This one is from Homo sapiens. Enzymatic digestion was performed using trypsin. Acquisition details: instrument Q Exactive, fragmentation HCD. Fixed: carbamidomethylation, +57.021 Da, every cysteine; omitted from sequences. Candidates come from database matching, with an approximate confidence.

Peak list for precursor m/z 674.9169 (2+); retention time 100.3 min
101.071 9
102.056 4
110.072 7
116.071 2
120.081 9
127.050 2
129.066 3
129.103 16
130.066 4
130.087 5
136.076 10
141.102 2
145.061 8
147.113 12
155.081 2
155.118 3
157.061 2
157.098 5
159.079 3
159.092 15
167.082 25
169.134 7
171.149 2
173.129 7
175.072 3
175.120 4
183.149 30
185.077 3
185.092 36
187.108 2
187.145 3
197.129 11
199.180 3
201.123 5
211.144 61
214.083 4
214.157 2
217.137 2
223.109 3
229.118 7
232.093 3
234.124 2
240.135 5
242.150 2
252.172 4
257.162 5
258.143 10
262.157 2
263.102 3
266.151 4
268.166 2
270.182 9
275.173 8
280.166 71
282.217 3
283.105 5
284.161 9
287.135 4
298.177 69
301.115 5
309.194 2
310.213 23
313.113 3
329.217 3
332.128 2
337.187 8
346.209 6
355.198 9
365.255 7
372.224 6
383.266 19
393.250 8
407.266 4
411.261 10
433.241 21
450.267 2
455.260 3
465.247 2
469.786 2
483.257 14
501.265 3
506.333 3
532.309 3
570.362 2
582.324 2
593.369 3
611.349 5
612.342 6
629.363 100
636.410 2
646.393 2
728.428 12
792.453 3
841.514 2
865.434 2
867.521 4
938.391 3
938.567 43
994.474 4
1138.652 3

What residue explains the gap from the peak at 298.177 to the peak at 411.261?
The observed gap, 113.084, agrees with the residue mass of leucine or isoleucine (L/I), 113.084.

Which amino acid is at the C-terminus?
K = lysine.

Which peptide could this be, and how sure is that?
1. LPSIPLVPVSAQK (99%)

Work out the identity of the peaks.
m/z 101.071: immonium Q
m/z 129.103: y_1-H2O
m/z 130.087: y_1-NH3
m/z 147.113: y_1
m/z 157.098: int PS-CO
m/z 167.082: int PS-H2O
m/z 169.134: int VP-CO
m/z 173.129: int SI-CO
m/z 183.149: a_2
m/z 185.092: int PS
m/z 187.108: int VS
m/z 197.129: int VP
m/z 201.123: int SI
m/z 211.144: b_2
m/z 257.162: y_2-H2O
m/z 258.143: y_2-NH3
m/z 266.151: int PVS-H2O
m/z 270.182: a_3
m/z 275.173: y_2
m/z 280.166: b_3-H2O
m/z 284.161: int PVS
m/z 287.135: int SAQ
m/z 298.177: b_3
m/z 310.213: int PLV
m/z 346.209: y_3
m/z 355.198: int PVSA
m/z 383.266: a_4
m/z 393.250: b_4-H2O
m/z 407.266: int PLVP
m/z 411.261: b_4
m/z 433.241: y_4
m/z 469.786: y_9^2
m/z 483.257: int PVSAQ
m/z 506.333: int PLVPV
m/z 532.309: y_5
m/z 593.369: int PLVPVS
m/z 611.349: y_6-H2O
m/z 612.342: y_6-NH3
m/z 629.363: y_6
m/z 728.428: y_7
m/z 841.514: y_8
m/z 938.567: y_9

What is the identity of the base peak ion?
m/z 629.363, ion y_6, the last 6 residues (PVSAQK), charge 1+.